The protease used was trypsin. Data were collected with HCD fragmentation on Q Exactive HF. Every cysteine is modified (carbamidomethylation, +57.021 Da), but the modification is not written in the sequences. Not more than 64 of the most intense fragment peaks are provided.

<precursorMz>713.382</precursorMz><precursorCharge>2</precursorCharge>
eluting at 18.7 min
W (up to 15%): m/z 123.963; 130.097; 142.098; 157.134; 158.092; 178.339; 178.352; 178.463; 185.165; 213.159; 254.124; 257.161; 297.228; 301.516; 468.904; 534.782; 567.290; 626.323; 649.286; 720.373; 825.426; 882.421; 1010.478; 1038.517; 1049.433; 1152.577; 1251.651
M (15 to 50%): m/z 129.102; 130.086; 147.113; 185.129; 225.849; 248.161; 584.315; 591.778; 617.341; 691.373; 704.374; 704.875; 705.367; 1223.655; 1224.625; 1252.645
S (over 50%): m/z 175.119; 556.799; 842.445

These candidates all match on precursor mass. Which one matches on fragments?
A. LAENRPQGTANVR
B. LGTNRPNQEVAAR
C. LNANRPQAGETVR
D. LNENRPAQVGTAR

Candidate A, LAENRPQGTANVR.

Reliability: 99%
Peaks accounted for: a2 (157.134), y1-NH3 (158.092), y1 (175.119), b2 (185.129), y2-NH3 (257.161), y10^2+ (556.799), b5-NH3 (567.290), b5 (584.315), y6 (617.341), b12^2+ (626.323), parent-H2O^2+ (704.374), parent-NH3^2+ (704.875), y8-NH3 (825.426), y8 (842.445), b10 (1038.517), b11 (1152.577), a12 (1223.655), y11-NH3 (1224.625), b12 (1251.651), b12 iso1 (1252.645)